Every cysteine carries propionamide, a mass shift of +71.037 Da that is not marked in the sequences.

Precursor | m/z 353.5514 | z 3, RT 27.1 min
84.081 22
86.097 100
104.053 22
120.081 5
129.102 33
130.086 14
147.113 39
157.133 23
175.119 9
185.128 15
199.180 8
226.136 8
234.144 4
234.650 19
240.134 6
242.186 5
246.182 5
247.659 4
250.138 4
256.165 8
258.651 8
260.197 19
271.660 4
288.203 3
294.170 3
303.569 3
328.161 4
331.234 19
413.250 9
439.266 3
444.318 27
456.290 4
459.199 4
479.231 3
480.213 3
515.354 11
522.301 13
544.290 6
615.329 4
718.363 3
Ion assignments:
- 147.113: y1 +K
- 260.197: y2 +I
- 331.234: y3 +A
- 444.318: y4 +L
- 515.354: y5 +A
- 242.186: b2 +IK
- 413.250: b4 +GN
- 544.290: b5 +M
- 615.329: b6 +A
- 129.102: y1-H2O
- 130.086: y1-NH3
- 157.133: AL-CO internal
- 185.128: AL internal
- 256.165: ALA internal
- 84.081: immonium K-NH3
- 86.097: immonium L/I
- 104.053: immonium M
Proposed peptide: IKGNMALAIK
Match confidence: 99%
Lower-ranked matches: none found
Mods: none
Elemental formula: C47H87N13O12S
Theoretical neutral mass: 1057.6318 Da
Precursor error: +0.6 ppm
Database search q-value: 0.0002
Order taken from the database: I1-K2, G3-N4

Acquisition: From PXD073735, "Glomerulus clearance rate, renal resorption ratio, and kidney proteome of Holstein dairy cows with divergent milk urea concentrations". This one is from Bos taurus. Sample details: strain: German Holstein; material: kidney cortex and medulla; medium: total mixed ration, 15% crude protein. The protease used was trypsin. Analysis was carried out on Q Exactive HF.